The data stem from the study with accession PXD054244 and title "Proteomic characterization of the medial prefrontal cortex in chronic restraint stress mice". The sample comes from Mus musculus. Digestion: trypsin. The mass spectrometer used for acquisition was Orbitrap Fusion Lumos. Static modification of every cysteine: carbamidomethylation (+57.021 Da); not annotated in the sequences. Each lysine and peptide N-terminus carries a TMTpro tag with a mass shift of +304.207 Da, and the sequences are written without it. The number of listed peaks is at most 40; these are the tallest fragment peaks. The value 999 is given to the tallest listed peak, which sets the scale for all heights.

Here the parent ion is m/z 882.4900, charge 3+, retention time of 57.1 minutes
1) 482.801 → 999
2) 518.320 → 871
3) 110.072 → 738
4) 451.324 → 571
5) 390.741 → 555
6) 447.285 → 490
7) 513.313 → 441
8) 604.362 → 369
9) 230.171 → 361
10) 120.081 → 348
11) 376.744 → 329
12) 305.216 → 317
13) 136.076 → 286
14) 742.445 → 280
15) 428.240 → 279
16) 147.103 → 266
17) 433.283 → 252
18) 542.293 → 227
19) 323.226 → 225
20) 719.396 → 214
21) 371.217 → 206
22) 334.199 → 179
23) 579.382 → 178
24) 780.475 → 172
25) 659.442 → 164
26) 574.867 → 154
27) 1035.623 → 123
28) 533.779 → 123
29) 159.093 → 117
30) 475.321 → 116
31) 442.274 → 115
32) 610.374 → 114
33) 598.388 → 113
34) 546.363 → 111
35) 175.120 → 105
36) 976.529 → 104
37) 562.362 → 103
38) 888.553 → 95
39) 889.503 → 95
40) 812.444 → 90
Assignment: HAPGLIAALAYDTASFYQK
Assignment confidence: 90%
PTMs: only the fixed ones
Formula: C111[13C]14H191N25[15N]4O33
Calculated mass: 2644.4510 Da
Error: -1.1 ppm
Matched intensity: 66%
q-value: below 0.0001
Precursor neutral mass: 2644.448 Da
Order not fixed by the main ion series: A10-A14
Fragment ions:
- 110.072: imm. H
- 120.081: imm. F
- 136.076: imm. Y
- 305.216: whole tag
- 334.199: b4++
- 390.741: b5++
- 442.274: b1
- 447.285: b6++
- 451.324: y1
- 482.801: b7++
- 513.313: b2
- 518.320: b8++
- 562.362: y2-NH3
- 574.867: b9++
- 579.382: y2
- 610.374: b3
- 742.445: y3
- 780.475: b5
- 889.503: y4
- 976.529: y5
- 1035.623: b8